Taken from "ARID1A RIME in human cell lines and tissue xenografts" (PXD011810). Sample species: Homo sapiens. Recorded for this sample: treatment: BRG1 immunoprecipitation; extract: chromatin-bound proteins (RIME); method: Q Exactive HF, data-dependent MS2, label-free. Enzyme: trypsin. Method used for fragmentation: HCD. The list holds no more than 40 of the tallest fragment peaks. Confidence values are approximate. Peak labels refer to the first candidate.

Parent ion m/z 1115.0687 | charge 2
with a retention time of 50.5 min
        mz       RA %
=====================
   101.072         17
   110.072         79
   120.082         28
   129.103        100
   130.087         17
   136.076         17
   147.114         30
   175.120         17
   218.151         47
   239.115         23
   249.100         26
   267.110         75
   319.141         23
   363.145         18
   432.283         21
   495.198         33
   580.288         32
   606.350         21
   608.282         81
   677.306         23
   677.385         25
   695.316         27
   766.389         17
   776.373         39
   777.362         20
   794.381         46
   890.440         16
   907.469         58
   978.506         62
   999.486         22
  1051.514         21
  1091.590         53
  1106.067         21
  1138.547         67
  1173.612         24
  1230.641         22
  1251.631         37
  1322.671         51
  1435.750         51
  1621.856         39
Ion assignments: 147.11: y1 +K, 218.15: y2 +A, 432.28: y4 +TL, 606.35: y6 +SS, 677.39: y7 +A, 1051.51: y10 +NME, 1138.55: y11 +S, 1251.63: y12 +I, 1322.67: y13 +A, 1435.75: y14 +L, 1621.86: y16 +SV, 267.11: b2 +HE, 495.20: b4 +NN, 608.28: b5 +L, 695.32: b6 +S, 794.38: b7 +V, 907.47: b8 +L, 978.51: b9 +A, 1091.59: b10 +I, 129.10: y1-H2O, 130.09: y1-NH3, 249.10: b2-H2O, 363.15: b3-H2O, 677.31: b6-H2O, 776.37: b7-H2O, 777.36: b7-NH3, 890.44: b8-NH3, 239.12: a2, 580.29: a5, 766.39: a7, 1106.07: p-H2O²⁺, 110.07: imm H
Ranking:
1) HENNLSVLAISNMEASSTLAK	0.99
Mods: none
Error: +5.4 ppm
Intensity explained: 88%
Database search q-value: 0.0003
Protein: AT-rich interactive domain-containing protein 2 (ARID2, Q68CP9)
Precursor neutral mass: 2228.123 Da